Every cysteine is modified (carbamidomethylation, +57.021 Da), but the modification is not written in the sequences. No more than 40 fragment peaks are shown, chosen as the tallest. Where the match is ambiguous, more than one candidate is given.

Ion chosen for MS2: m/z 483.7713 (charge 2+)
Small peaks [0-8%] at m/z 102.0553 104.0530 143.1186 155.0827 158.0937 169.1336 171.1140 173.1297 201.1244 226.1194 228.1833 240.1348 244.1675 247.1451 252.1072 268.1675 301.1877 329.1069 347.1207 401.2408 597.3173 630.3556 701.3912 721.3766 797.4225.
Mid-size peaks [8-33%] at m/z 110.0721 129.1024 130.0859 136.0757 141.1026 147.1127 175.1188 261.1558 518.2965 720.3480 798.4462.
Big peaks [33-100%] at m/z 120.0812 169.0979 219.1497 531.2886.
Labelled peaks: y1 175.1188 | y5 531.2886 | y6 630.3556 | y7 701.3912 | y8 798.4462 | b2 169.0979 | y1-17 158.0937 | a2 141.1026 | int APA 240.1348 | int PAV 268.1675
Possible identities: {"PAPAVPTSAR": "very high, 99%"}
Modified residues: none
Molecular formula: C42H71N13O13
Intensity explained: 27%
Bonds covered: 5 of 9
From protein: ATP-dependent RNA helicase DHX29 (Dhx29, D3ZHW0)
Residues: 45-54
Protein's organism: Rattus norvegicus
Order not fixed by the main ion series: P1-A2, P6-A9

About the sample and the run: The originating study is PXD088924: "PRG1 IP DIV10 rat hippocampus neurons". Organism(s): Rattus norvegicus. The protease used was trypsin. Data were collected on Q Exactive HF-X. Fragment peaks have been charge-reduced to 1+ wherever their charge could be determined.